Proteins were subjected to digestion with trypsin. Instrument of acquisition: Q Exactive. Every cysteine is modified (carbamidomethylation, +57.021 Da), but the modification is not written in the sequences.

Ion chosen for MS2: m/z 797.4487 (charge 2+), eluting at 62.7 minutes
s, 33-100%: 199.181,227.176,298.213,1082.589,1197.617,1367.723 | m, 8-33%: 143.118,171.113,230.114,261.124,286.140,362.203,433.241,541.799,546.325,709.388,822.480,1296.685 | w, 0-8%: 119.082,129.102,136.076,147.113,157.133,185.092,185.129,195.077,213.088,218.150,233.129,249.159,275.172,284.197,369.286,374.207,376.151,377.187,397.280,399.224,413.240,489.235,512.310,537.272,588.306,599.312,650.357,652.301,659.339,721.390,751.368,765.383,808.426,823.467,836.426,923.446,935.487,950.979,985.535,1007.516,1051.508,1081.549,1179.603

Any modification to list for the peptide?
No modification to report.

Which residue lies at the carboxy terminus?
K, lysine.

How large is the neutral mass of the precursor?
Result 1592.883 Da; calc: (m/z − 1.00728) × 2.

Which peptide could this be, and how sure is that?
{"IIAVDPYIYIASGAK": "firm"}

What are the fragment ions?
| m/z | ion |
|---|---|
| 129.102 | y1-H2O |
| 136.076 | imm(Y) |
| 143.118 | int AV-CO |
| 147.113 | y1 |
| 157.133 | int IA-CO |
| 171.113 | int AV |
| 185.092 | int DP-CO |
| 185.129 | int IA |
| 199.181 | a2 |
| 213.088 | int DP |
| 218.150 | y2 |
| 227.176 | b2 |
| 233.129 | int PY-CO |
| 261.124 | int PY |
| 275.172 | y3 |
| 284.197 | int IAV |
| 286.140 | int AVD |
| 298.213 | b3 |
| 362.203 | y4 |
| 369.286 | a4 |
| 374.207 | int PYI |
| 376.151 | int DPY |
| 397.280 | b4 |
| 399.224 | int IAVD |
| 433.241 | y5 |
| 489.235 | int DPYI |
| 512.310 | b5 |
| 537.272 | int PYIY |
| 541.799 | y10 2+ |
| 546.325 | y6 |
| 599.312 | y11 2+ |
| 650.357 | int PYIYI |
| 709.388 | y7 |
| 721.390 | int PYIYIA |
| 822.480 | y8 |
| 985.535 | y9 |
| 1082.589 | y10 |
| 1179.603 | y11-H2O |
| 1197.617 | y11 |
| 1296.685 | y12 |
| 1367.723 | y13 |

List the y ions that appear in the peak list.
y1, y2, y3, y4, y5, y6, y7, y8, y9, y10, y11, y12 and y13.

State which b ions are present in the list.
b2, b3, b4 and b5.

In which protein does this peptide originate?
ABC transporter substrate-binding protein (GPY51_01635, A0A6L9JFS6), residues 260 to 274.

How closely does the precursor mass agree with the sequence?
The calculated m/z equals 797.4480; accordingly, the error equals +0.9 ppm.